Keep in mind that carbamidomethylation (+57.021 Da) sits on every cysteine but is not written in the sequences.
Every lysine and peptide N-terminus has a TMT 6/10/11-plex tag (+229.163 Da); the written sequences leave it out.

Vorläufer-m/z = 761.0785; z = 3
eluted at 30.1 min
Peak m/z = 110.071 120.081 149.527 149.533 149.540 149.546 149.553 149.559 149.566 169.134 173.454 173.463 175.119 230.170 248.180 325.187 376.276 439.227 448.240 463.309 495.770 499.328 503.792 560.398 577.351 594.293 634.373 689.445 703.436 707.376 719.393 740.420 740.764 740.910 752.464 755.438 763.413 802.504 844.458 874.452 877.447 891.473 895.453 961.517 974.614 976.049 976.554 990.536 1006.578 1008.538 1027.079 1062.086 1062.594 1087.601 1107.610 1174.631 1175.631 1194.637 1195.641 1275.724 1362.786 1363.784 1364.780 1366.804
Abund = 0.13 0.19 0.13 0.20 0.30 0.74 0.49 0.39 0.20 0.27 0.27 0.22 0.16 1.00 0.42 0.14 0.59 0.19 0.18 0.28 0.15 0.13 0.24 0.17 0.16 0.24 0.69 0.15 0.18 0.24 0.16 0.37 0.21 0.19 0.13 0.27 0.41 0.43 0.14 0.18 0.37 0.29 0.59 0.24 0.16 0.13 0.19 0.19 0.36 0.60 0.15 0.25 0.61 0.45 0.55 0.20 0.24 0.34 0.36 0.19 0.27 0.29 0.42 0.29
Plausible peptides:
1) FGCISTLVSPVQEGNSK	near certain
Modifications: only the fixed ones | Theoretical neutral mass: 2280.2190 Da | Precursor mass error: -2.3 ppm | Matched intensity: 44% | Cleavages seen: 13 of 16 | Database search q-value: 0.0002 | From protein: Protein mono-ADP-ribosyltransferase PARP9 (PARP9, Q8IXQ6) | Protein's organism: Homo sapiens | Order not shown by the fragments: F1-C3, S5-T6
Peak labels:
120.081  imm(F)
230.170  tag ion
325.187  int(PVQ)
376.276  y1
463.309  y2
495.770  y7(2+)
577.351  y3
594.293  b3
634.373  y4
707.376  b4
763.413  y5
874.452  y6-NH3
877.447  b6-H2O
891.473  y6
895.453  b6
990.536  y7
1008.538  b7
1087.601  y8
1107.610  b8
1174.631  y9
1175.631  y9 13C
1194.637  b9
1195.641  b9 13C

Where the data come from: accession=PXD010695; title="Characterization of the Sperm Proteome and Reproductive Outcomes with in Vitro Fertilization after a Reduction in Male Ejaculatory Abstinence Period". Sample species: Homo sapiens. Conditions of this sample: material: sperm from semen; clinical group: normal. Digestion protease: trypsin. Fragment spectra were generated by HCD and measured on Orbitrap Fusion.